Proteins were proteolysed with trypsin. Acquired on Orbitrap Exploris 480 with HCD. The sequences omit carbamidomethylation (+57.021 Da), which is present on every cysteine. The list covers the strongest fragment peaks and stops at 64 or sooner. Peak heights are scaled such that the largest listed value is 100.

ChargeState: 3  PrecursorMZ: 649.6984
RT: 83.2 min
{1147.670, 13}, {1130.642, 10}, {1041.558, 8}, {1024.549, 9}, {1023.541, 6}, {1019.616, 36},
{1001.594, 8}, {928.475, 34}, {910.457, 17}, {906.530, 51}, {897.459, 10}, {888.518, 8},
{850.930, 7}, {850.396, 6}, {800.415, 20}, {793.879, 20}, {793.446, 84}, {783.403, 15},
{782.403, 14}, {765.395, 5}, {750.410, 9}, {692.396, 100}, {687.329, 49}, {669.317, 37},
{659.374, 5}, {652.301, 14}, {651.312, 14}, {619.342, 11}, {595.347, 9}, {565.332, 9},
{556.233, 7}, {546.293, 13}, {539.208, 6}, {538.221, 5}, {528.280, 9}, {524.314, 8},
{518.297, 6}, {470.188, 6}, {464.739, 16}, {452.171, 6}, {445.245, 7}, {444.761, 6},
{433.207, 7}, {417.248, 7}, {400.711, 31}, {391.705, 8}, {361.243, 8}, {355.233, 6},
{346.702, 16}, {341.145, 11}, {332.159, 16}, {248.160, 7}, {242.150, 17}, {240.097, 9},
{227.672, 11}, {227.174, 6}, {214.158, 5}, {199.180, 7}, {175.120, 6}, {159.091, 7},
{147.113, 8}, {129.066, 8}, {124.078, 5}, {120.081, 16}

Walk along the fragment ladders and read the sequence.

Precursor record: m/z 649.6984 | charge 3+ | neutral mass 1946.073 Da.

y ions: C-terminus first, starting mass water plus a proton (19.018):
y1 147.113: +128.095 = K
y2 248.160: +101.047 = T
y3 361.243: +113.083 = L/I
y4 524.314: +163.071 = Y
y5 595.347: +71.033 = A
y6 692.396: +97.049 = P
y7 793.446: +101.050 = T
y8 906.530: +113.084 = L/I
y9 1019.616: +113.086 = L/I
y10 1147.670: +128.054 = Q
Gap from the last y ion to MH+: 799.41 = a gap of unknown composition

b ladder as read from the N-terminus, with a proton (1.007) as the base:
b ion 687.329: +686.322 = a gap of unknown composition
b ion 800.415: +113.086 = L/I
b ion 928.475: +128.060 = Q
b ion 1041.558: +113.083 = L/I

Reading, N- to C-terminus: [686.322]LQLLTPAYLTK (unresolved stretches are given as masses). L = Leu or Ile.

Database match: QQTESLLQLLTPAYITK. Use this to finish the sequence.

686.322: QQTESL, 686.324 by calculation
Whole peptide: calculated 1946.072 Da, measured 1946.073.

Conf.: 99%
Peak labels: 147.11: y1+; 248.16: y2+; 361.24: y3+; 524.31: y4+; 595.35: y5+; 692.40: y6+; 346.70: y6++; 793.45: y7+; 906.53: y8+; 1019.62: y9+; 1147.67: y10+; 687.33: b6+; 800.42: b7+; 928.48: b8+; 1041.56: b9+; 888.52: y8-H2O+; 444.76: y8-H2O++; 1001.59: y9-H2O+; 1130.64: y10-NH3+; 565.33: y10-H2O++; 240.10: b2-NH3+; 341.15: b3-NH3+; 470.19: b4-NH3+; 556.23: b5-H2O+; 669.32: b6-H2O+; 782.40: b7-H2O+; 910.46: b8-H2O+; 1023.54: b9-H2O+; 199.18: int LL-CO; 227.17: int LL; 242.15: int LQ; 332.16: int PAY; 355.23: int LLQ; 433.21: int TPAY; 445.25: int PAYI; 546.29: int PAYIT